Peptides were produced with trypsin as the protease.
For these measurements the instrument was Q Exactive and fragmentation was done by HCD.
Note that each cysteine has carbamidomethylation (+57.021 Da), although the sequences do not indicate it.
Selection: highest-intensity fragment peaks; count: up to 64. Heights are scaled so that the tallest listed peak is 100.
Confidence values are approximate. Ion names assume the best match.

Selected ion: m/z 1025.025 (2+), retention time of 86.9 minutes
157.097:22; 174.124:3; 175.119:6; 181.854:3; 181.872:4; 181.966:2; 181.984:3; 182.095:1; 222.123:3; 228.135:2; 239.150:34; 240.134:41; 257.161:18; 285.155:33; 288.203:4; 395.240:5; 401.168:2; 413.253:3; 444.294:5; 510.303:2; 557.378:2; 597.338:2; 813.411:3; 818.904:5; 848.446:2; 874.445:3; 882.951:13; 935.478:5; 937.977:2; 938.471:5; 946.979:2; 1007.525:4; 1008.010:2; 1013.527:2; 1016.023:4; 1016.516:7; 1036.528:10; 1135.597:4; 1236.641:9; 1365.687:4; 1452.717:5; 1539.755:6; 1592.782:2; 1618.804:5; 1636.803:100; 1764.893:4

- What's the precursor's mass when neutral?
  The expression (m/z − 1.00728) × 2 evaluates to 2048.035 Da.

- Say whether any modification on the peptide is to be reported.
  None to report.

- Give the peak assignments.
  1636.803 -> y_15; 285.155 -> b_3; 157.097 -> b_2; 257.161 -> a_3; 882.951 -> y_16^2; 1036.528 -> y_9; 1236.641 -> y_11; 1016.516 -> precursor-17^2; 1539.755 -> y_14; 175.119 -> y_1; 938.471 -> y_17-17^2; 1452.717 -> y_13; 818.904 -> y_15^2; 935.478 -> y_8; 395.240 -> b_4-18; 1618.804 -> y_15-18; 444.294 -> y_4; 1135.597 -> y_10; 1365.687 -> y_12; 288.203 -> y_2; 1764.893 -> y_16; 1016.023 -> precursor-18^2; 413.253 -> b_4; 874.445 -> y_16-17^2; 813.411 -> b_8; 510.303 -> b_5; 557.378 -> y_5; 228.135 -> internal-VQ; 946.979 -> y_17^2; 848.446 -> y_7; 937.977 -> b_18^2; 597.338 -> b_6; 1013.527 -> b_10; 401.168 -> internal-PSSE

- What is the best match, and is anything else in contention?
  GVQKPSSETVTSCMLGVLR (firm)